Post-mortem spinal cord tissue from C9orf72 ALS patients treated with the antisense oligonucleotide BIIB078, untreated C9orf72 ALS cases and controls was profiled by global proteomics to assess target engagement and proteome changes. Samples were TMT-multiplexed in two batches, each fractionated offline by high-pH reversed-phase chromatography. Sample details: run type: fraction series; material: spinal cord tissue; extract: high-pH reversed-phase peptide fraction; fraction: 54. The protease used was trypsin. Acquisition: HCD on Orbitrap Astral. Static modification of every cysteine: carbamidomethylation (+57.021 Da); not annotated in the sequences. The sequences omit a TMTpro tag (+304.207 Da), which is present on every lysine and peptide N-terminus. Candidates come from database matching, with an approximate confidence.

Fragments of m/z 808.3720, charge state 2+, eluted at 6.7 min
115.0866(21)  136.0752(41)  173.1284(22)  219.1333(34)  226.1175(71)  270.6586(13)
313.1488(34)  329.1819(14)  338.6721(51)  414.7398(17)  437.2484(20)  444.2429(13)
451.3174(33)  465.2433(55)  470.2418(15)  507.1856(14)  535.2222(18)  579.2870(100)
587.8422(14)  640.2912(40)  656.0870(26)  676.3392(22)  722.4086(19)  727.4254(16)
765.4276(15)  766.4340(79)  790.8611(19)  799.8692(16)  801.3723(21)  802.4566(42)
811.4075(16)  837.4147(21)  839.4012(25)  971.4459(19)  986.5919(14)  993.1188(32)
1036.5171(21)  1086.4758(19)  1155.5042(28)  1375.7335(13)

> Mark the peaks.
219.1333: y2 +SI | 444.2429: y4 +PQ | 465.2433: b1 +C | 579.2870: b2 +N | 676.3392: b3 +P | 839.4012: b4 +Y | 329.1819: y3-18 | 437.2484: a1 | 811.4075: a4 | 313.1488: int(SPQ) | 507.1856: int(PYMD) | 136.0752: imm Y

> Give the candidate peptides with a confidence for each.
CNPYMDSPQSI
Confidence in the match: 99%
Competing matches: none close

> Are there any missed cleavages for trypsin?
None.

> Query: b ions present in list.
b1, b2, b3 and b4.